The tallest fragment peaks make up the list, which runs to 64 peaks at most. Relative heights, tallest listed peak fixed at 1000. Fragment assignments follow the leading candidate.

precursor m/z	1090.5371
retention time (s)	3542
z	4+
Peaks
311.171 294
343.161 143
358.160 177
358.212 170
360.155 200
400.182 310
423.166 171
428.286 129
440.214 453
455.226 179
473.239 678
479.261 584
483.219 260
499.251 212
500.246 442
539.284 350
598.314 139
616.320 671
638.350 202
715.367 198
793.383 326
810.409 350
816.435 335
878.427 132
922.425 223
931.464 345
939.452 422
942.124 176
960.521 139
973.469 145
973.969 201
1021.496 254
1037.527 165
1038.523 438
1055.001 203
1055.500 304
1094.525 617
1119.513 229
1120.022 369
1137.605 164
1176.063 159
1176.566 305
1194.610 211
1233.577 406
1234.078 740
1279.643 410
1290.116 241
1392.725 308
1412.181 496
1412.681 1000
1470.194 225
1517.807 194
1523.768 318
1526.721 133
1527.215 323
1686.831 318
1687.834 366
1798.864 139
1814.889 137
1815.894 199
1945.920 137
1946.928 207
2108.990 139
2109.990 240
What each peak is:
mz,ion
479.261,y(4)
616.320,y(5) +H
816.435,y(7) +TV
931.464,y(8) +D
1094.525,y(9) +Y
1279.643,y(10) +K(+57.02)
1392.725,y(11) +L
1523.768,y(12) +M
1686.831,y(13) +Y
1814.889,y(14) +Q
1945.920,y(15) +M
973.469,y(15)++
2108.990,y(16) +Y
1055.001,y(16)++
1119.513,y(17)++ +E
1176.063,y(18)++ +L
1233.577,y(19)++ +D
1290.116,y(20)++ +I
1412.181,y(22)++ +PF
1526.721,y(24)++ +ND
500.246,b(5)
810.409,b(8) +PNV
939.452,b(9) +E
1038.523,b(10) +V
1194.610,b(12) +VG
1815.894,y(30)-H2O++
483.219,b(5)-NH3
793.383,b(8)-NH3
922.425,b(9)-NH3
1021.496,b(10)-NH3
311.171,int(PNV)
343.161,int(NVE)
358.160,int(DLE)
358.212,int(PFI)
360.155,int(DPF)
400.182,int(GIND)
423.166,int(YMQ)
440.214,int(PNVE)
473.239,int(DPFI)
539.284,int(PNVEV)
638.350,int(PNVEVV)
715.367,int(PFIDLE)
973.969,y(15)++ isotope
1055.500,y(16)++ isotope
1120.022,y(17)++ isotope
1176.566,y(18)++ isotope
1234.078,y(19)++ isotope
1412.681,y(22)++ isotope
1527.215,y(24)++ isotope
1687.834,y(13) isotope
1946.928,y(15) isotope
2109.990,y(16) isotope
Peptide: ASLNNPNVEVVGINDPFIDLEYMQYMLK(+57.02)YDTVHGQFK
Chance of being right: 0.90
Modified residues: carbamidomethylation on K28
Formula: C197H296N48O60S2
Matched intensity: 89%
Bond coverage: 23 of 36
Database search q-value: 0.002
Protein match: Glyceraldehyde-3-phosphate dehydrogenase (Cthe_0137, A3DBP9)
Order not fixed by the main ion series: A1-N5, P6-V8, V11-G12, N14-D15, P16-F17, T31-V32, G34-K37

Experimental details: A cellulose-degrading, methane-producing microbial consortium (SEM1b) enriched from a biogas reactor was grown on spruce cellulose and sampled over its life cycle at eight time points in triplicate flasks. Metaproteomics, with metatranscriptomics and metabolomics, was used to estimate absolute protein and RNA levels and protein-to-RNA ratios per population over time. The sample: organism: SEM1b microbial consortium (Ruminiclostridium thermocellum, Coprothermobacter proteolyticus, Methanothermobacter thermautotrophicus and others); material: cells from culture; medium: spruce cellulose medium; time: 13 h. Protein cleavage by trypsin. The peptide ions were fragmented by HCD; the mass spectrometer was Q Exactive.